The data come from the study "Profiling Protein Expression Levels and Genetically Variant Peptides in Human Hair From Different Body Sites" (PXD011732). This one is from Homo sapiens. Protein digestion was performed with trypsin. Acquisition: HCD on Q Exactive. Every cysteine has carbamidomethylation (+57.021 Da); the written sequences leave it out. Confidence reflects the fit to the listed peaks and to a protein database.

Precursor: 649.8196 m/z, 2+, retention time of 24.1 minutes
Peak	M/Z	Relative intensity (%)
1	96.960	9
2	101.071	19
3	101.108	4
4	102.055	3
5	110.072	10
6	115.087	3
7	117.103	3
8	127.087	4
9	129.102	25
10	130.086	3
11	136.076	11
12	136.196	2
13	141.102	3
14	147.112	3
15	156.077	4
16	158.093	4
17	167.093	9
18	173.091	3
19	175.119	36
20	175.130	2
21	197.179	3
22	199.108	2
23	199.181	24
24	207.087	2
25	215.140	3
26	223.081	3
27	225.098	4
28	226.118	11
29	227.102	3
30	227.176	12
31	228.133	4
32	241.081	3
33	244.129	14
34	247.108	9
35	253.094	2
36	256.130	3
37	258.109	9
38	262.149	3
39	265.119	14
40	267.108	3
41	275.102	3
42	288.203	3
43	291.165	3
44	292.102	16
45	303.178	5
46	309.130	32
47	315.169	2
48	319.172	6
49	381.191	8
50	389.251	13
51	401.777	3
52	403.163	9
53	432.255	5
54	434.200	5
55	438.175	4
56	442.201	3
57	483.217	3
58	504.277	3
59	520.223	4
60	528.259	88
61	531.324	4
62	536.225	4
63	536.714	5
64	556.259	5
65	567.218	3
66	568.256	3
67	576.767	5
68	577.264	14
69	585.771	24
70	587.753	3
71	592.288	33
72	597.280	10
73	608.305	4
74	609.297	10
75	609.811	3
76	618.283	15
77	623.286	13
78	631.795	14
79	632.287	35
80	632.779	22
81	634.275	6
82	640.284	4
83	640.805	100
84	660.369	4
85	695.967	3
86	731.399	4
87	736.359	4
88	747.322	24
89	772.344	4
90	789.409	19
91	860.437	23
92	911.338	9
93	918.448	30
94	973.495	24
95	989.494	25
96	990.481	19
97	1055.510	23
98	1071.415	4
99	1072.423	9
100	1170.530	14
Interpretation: KN(+0.98)HEEEVGSLR
Reliability: very high, 99%
Other candidates: none close
Mass error: -1.2 ppm
Explained intensity: 30%
Bonds covered: 9 of 10
Protein match: Keratin, type I cuticular Ha2 (KRT32, Q14532)
Species: Homo sapiens
Precursor neutral mass: 1297.625 Da
Residues whose order the peaks leave open: G8-S9
Fragment ions:
a1	101.108
imm E	102.055
imm H	110.072
y1-NH3	158.093
y1	175.119
b2-H2O	226.118
b2-NH3	227.102
b2	244.129
y2	288.203
b3	381.191
y4	432.255
b7^2	434.200
y9^2	528.259
y5	531.324
y10-H2O^2	576.767
y10-NH3^2	577.264
y10^2	585.771
y6	660.369
y7	789.409
y8	918.448
y9	1055.510
y10	1170.530